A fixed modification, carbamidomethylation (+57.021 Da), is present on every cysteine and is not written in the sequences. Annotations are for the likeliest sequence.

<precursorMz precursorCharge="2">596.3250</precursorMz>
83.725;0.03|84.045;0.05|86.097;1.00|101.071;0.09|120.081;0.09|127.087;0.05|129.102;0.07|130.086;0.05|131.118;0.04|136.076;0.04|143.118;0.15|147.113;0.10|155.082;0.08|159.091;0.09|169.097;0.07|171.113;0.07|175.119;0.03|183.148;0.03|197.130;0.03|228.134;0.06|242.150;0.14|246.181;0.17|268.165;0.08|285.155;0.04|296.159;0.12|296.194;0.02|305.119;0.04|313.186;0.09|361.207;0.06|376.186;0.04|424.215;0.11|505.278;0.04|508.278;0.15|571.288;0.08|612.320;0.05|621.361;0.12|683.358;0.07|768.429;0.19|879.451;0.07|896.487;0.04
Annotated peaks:
| m/z | ion |
|---|---|
| 147.113 | y1 +K |
| 246.181 | y2 +V |
| 361.207 | y3 +D |
| 508.278 | y4 +F |
| 621.361 | y5 +L |
| 768.429 | y6 +F |
| 896.487 | y7 +Q |
| 296.159 | b3 +[-17.0265]-QAL |
| 424.215 | b4 +Q |
| 571.288 | b5 +F |
| 129.102 | y1-H2O |
| 130.086 | y1-NH3 |
| 84.045 | a1 |
| 155.082 | a2 |
| 268.165 | a3 |
| 242.150 | internal LQ |
| 313.186 | internal ALQ |
| 376.186 | internal LFD |
| 86.097 | Imm-L/I |
| 101.071 | Imm-Q |
| 120.081 | Imm-F |
Top hit: [-17.0265]-QALQFLFDVK
Estimated confidence: confident
Modifications: cyclisation to pyroglutamate on the N-terminus; Calculated mass: 1190.6336 Da; Mass error: +1.6 ppm; Intensity explained: 74%; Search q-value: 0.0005; From protein: Conserved oligomeric Golgi complex subunit 1 (PSYICH_LOCUS10187, A0A9P0CWT0); Order taken from the database: Q1-L3

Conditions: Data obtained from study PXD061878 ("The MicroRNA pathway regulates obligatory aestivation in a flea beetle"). Organism of origin: Psylliodes chrysocephalus. The sample: material: whole body, adult females (pool of 4). Proteins were cut into peptides with trypsin. Acquisition: HCD on Q Exactive.